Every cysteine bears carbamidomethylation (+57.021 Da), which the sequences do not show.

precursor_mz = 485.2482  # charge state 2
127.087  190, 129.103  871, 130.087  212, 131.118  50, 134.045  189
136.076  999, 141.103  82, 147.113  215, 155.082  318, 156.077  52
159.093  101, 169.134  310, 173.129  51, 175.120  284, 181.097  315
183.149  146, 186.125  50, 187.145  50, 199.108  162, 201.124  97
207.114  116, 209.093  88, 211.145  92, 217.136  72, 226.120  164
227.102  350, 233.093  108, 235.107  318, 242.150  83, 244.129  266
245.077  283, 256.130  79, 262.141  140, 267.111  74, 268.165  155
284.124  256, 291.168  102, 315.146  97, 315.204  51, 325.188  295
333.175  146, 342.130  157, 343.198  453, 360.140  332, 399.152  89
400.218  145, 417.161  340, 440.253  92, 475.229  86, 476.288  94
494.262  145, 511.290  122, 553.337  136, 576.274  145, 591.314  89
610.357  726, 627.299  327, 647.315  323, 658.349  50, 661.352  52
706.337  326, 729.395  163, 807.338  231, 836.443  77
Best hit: KDVPLGPED
Certainty: high
Other candidates: none close
PTMs: none | Elemental formula: C42H68N10O16 | Calculated mass: 968.4815 Da | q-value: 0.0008 | Protein match: Neurofascin (NFASC, O94856) | Organism: Homo sapiens | Termini: one end was not made by the enzyme | Order not shown by the fragments: K1-D2, P7-E8
What each peak is: 134.045 y1; 226.120 b2-H2O; 227.102 b2-NH3; 244.129 b2; 245.077 y2-H2O; 268.165 b5-H2O²⁺; 284.124 internal GPE; 315.204 a3; 325.188 b3-H2O; 342.130 y3-H2O; 343.198 b3; 360.140 y3; 399.152 y4-H2O; 417.161 y4; 440.253 b4; 494.262 internal PLGPE; 553.337 b5; 610.357 b6; 627.299 y6

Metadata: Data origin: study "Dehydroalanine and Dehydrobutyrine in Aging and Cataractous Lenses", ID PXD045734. Sample source (organism): Homo sapiens. Sample conditions: material: lens fiber cells; extract: urea-insoluble fraction. The protease here was trypsin. The peptide ions were fragmented by HCD; the mass spectrometer was Q Exactive.